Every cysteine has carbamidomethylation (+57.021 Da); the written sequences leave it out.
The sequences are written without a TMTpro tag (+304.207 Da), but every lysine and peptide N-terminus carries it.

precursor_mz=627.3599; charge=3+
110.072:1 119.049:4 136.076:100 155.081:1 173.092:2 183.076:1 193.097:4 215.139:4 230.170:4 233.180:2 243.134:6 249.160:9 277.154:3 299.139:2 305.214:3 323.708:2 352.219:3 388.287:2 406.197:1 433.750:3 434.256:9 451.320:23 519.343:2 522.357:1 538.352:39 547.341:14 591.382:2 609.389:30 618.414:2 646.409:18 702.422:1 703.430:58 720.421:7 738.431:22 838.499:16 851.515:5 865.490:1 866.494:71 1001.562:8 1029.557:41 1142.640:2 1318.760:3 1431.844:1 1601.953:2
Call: ELVGYYIEASK
Match confidence: 0.99
PTMs: only the fixed ones; Bond coverage: 10 of 10; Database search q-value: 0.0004; From protein: Myomesin-1-like (LOC103061972, A0A9F2QWU4); Position in protein: 753-763; Precursor neutral mass: 1879.058 Da
Peak annotations: y1 = 451.320; y2 = 538.352; y3 = 609.389; y4 = 738.431; y5 = 851.515; b1 = 434.256; b2 = 547.341; b3 = 646.409; b4 = 703.430; b5 = 866.494; b6 = 1029.557; b7 = 1142.640; y3-H2O = 591.382; y4-H2O = 720.421; a2 = 519.343; a3 = 618.414; a5 = 838.499; a6 = 1001.562; IE-CO internal = 215.139; IE internal = 243.134; YI-CO internal = 249.160; YI internal = 277.154; YIE internal = 406.197; imm. Y = 136.076; cleaved tag = 305.214

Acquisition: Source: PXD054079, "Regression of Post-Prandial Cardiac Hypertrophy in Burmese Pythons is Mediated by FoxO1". The sample comes from Python bivittatus. Sample conditions: material: heart ventricle tissue; mixed: pooled feeding timepoints (TMT multiplex). The protein sample was treated with trypsin for digestion. Acquired on Q Exactive HF-X. The peak lists were processed by MaxQuant, which moves fragments of known charge to their 1+ m/z.